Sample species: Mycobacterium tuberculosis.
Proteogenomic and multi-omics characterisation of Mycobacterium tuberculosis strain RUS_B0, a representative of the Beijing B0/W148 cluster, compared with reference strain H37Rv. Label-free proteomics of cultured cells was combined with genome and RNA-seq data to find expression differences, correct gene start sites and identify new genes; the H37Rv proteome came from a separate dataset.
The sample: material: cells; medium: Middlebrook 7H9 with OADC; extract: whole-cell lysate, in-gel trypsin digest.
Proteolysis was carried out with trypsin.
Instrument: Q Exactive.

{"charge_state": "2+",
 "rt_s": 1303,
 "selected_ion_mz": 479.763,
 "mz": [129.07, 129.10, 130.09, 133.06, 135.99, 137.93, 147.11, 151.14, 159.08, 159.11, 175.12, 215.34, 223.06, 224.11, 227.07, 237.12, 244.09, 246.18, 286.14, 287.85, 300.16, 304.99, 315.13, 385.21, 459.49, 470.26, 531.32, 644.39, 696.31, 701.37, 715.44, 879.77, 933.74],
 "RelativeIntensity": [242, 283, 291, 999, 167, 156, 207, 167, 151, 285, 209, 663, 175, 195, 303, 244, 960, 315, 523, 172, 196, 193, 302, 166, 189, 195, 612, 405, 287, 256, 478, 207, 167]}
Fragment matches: y1 +K at 147.11, y2 +V at 246.18, y5 +GEV at 531.32, y6 +I at 644.39, y7 +A at 715.44, b2 +DQ at 244.09, b3 +A at 315.13, y1-18 at 129.10, y1-17 at 130.09, b2-17 at 227.07, b7-17 at 696.31, internal IGE at 300.16, internal GEVV at 385.21
Match: DQAIGEVVK 99%
PTMs: none | Calculated mass: 957.5131 Da | Explained intensity: 46% | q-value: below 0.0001 | Stretches of unproven order: D1-Q2, G5-V7